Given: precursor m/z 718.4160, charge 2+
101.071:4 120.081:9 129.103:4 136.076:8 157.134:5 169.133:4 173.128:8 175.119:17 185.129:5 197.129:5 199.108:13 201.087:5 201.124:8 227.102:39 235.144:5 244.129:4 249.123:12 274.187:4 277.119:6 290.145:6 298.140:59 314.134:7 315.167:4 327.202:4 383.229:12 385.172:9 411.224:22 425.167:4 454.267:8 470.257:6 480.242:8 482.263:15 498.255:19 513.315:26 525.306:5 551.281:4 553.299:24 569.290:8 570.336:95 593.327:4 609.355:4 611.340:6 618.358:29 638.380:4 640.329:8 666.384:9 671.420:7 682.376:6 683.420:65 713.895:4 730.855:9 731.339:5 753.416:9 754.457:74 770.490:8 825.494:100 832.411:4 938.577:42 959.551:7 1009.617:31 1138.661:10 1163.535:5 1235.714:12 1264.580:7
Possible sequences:
  LSPEALAAIGPAAVR (99%)
Chemical formula: C64H110N18O19; Precursor mass error: -1.4 ppm; Cleavages seen: 11 of 14; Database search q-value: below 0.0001; Source protein: Histidinol dehydrogenase (hisD, A1B3F7); Species: Paracoccus denitrificans
Ions assigned: [(825.494, "y9"), (570.336, "y6"), (754.457, "y8"), (683.420, "y7"), (298.140, "internal PEA"), (938.577, "y10"), (227.102, "internal PE"), (1009.617, "y11"), (618.358, "y13++"), (513.315, "y5"), (553.299, "internal PEALAA"), (411.224, "internal PEAL"), (498.255, "b5"), (175.119, "y1"), (482.263, "internal PEALA"), (199.108, "internal PE-CO"), (1235.714, "y13"), (1138.661, "y12"), (385.172, "internal SPEA"), (753.416, "b8"), (173.128, "a2"), (201.124, "b2"), (480.242, "b5-H2O"), (314.134, "internal SPE"), (611.340, "b6"), (470.257, "a5"), (682.376, "b7"), (201.087, "internal EA"), (157.134, "internal AL-CO"), (185.129, "internal AL"), (274.187, "y2"), (609.355, "y13-H2O++"), (593.327, "b6-H2O"), (327.202, "internal ALAA")]

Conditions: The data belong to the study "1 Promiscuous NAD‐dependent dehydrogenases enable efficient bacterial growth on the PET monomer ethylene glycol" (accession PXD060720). organism=Paracoccus denitrificans SD1. Conditions of this sample: material: cells. Cleaved with trypsin. Spectra were acquired by HCD fragmentation; the instrument was Orbitrap Exploris 480.